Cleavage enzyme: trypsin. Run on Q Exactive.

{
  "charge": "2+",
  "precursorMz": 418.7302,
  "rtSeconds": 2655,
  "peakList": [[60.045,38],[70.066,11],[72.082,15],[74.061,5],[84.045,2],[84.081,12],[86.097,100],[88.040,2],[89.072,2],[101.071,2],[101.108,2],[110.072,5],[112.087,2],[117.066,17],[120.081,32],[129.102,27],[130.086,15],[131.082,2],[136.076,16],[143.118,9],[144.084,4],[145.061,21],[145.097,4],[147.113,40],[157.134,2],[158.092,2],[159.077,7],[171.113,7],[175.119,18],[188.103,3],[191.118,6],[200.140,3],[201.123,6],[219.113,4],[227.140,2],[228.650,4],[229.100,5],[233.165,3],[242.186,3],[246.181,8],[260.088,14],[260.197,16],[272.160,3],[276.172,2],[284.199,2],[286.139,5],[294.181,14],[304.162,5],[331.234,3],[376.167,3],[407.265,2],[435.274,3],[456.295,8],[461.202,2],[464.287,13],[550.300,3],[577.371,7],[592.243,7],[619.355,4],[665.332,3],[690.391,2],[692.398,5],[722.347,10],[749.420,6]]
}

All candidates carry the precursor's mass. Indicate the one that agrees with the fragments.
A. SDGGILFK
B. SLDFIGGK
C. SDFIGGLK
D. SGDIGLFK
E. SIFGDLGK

D, peptide SGDIGLFK.

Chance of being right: 0.99
Assignments: immonium L/I 86.10 | y1 147.11 | a1 60.05 | immonium F 120.08 | y1-H2O 129.10 | b2 145.06 | a2 117.07 | y1-NH3 130.09 | b3 260.09 | y2 294.18 | y4 464.29 | immonium K-NH3 84.08 | int IG-CO 143.12 | int IG 171.11 | y5 577.37 | y7 749.42 | int GDI 286.14 | y6 692.40 | immonium D 88.04 | int IGL 284.20 | y3 407.27 | immonium K 101.11 | y2-H2O 276.17